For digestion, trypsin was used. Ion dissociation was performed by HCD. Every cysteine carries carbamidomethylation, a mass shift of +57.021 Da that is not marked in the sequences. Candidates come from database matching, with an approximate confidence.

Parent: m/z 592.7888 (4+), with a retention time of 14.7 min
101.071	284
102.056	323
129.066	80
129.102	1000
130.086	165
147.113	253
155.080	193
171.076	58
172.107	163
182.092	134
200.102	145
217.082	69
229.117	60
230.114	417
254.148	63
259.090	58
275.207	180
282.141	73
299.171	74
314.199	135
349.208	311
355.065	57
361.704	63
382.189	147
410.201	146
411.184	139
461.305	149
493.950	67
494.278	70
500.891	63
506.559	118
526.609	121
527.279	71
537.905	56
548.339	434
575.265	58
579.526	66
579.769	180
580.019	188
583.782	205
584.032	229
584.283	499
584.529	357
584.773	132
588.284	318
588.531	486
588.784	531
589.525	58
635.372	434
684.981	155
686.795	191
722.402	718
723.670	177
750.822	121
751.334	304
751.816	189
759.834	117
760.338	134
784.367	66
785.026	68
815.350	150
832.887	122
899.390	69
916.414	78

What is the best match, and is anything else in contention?
- QAVEMKNDKSEEEQSSSSVKK (prob. 0.99)

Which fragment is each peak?
101.071 -> a1; 102.056 -> E immonium; 129.102 -> y1-H2O; 130.086 -> y1-NH3; 147.113 -> y1; 172.107 -> a2; 182.092 -> b2-H2O; 200.102 -> b2; 217.082 -> SE internal; 229.117 -> VE internal; 259.090 -> EE internal; 275.207 -> y2; 282.141 -> b3-NH3; 299.171 -> b3; 361.704 -> y7 2+; 410.201 -> b4-H2O; 411.184 -> b4-NH3; 461.305 -> y4; 548.339 -> y5; 588.284 -> precursor-H2O 4+; 588.531 -> precursor-NH3 4+; 588.784 -> precursor-NH3 4+ isotope; 635.372 -> y6; 686.795 -> b12-NH3 2+; 722.402 -> y7; 723.670 -> y19 3+; 750.822 -> b13-H2O 2+; 751.334 -> b13-NH3 2+; 759.834 -> b13 2+; 760.338 -> b13 2+ isotope; 784.367 -> y14 2+; 815.350 -> b14-NH3 2+; 832.887 -> y15-NH3 2+; 899.390 -> b8-NH3; 916.414 -> b8

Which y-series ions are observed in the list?
y1, y2, y4, y5, y6, y7, y14 and y19.

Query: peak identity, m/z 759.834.
The identity of the m/z 759.834 peak is b13 2+: the first 13 residues (QAVEMKNDKSEEE), charge 2+.